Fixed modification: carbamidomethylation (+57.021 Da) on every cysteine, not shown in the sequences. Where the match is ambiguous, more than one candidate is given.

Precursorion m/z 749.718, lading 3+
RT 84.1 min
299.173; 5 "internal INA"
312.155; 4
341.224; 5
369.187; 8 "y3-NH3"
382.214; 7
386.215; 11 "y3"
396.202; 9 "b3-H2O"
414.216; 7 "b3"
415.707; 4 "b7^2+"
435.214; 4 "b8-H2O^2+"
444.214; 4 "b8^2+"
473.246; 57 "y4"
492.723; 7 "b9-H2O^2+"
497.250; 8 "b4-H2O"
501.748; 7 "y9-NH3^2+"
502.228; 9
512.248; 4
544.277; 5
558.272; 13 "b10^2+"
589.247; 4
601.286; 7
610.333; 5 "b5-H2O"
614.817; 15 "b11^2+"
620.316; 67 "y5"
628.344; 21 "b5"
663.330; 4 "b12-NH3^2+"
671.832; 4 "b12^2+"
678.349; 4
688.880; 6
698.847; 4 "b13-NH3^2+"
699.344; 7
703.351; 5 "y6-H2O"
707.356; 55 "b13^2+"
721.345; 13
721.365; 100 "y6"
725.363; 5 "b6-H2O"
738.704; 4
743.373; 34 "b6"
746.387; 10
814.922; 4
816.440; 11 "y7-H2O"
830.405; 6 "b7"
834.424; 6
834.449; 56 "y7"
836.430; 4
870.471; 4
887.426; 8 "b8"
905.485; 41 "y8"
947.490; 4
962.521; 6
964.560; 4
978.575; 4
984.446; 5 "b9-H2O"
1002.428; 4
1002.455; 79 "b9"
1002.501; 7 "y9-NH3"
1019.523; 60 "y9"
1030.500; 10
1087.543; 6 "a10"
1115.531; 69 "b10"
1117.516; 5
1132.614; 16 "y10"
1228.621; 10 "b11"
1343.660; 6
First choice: HLYTLDSGDIINALTFSPNR [0.99]
Formula: C100H155N27O32
Theoretical neutral mass: 2246.1331 Da
Explained intensity: 85%
Backbone bonds with an ion: 14 of 19
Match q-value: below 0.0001
Protein match: Small ribosomal subunit protein RACK1 (BJG266_LOCUS23720, A0A816CL93)
Location: 233-252

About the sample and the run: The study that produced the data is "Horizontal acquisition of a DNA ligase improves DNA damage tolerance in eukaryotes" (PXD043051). Material from Adineta vaga was analysed. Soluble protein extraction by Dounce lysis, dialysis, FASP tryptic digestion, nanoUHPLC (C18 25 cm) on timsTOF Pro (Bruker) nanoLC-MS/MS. Conditions of this sample: material: whole animal soluble protein extract. The protease here was trypsin. Mass spectrometer used: timsTOF Pro.